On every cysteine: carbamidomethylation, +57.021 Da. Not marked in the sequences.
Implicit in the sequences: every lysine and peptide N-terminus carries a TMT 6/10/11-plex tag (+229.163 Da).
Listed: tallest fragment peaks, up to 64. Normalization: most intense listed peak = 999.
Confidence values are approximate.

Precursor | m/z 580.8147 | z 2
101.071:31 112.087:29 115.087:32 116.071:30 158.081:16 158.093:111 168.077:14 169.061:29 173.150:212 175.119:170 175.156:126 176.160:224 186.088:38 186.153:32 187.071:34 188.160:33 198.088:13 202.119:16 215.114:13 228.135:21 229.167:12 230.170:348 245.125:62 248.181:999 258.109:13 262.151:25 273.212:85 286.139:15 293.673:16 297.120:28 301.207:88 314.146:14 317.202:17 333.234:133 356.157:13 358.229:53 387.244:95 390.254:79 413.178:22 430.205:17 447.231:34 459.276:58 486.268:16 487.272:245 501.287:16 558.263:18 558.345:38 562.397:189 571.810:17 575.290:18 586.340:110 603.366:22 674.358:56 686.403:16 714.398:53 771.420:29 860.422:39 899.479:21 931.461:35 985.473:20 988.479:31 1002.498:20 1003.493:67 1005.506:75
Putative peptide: AGEVQGQSR, probability 99%
Calculated monoisotopic mass: 1159.6148 Da; Explained intensity: 39%; Backbone bonds with an ion: 8 of 8; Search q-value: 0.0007; Measured neutral mass: 1159.615 Da
Fragment assignments: immonium Q 101.07 | immonium R-NH3 112.09 | y1-NH3 158.09 | y1 175.12 | y4-H2O(2+) 215.11 | whole tag 230.17 | y2-NH3 245.13 | y2 262.15 | a1 273.21 | int. GEV 286.14 | b1 301.21 | int. QGQ 314.15 | b2 358.23 | y4-NH3 430.21 | y4 447.23 | a3 459.28 | b3 487.27 | y5-NH3 558.26 | a4 558.35 | parent-H2O(2+) 571.81 | y5 575.29 | b4 586.34 | y6 674.36 | a5 686.40 | b5 714.40 | b6 771.42 | y8 860.42 | b7 899.48

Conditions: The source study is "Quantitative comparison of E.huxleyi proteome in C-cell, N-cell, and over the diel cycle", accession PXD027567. Source organism: Emiliania huxleyi. Digested with trypsin. Instrument: Q Exactive HF; fragmentation: HCD.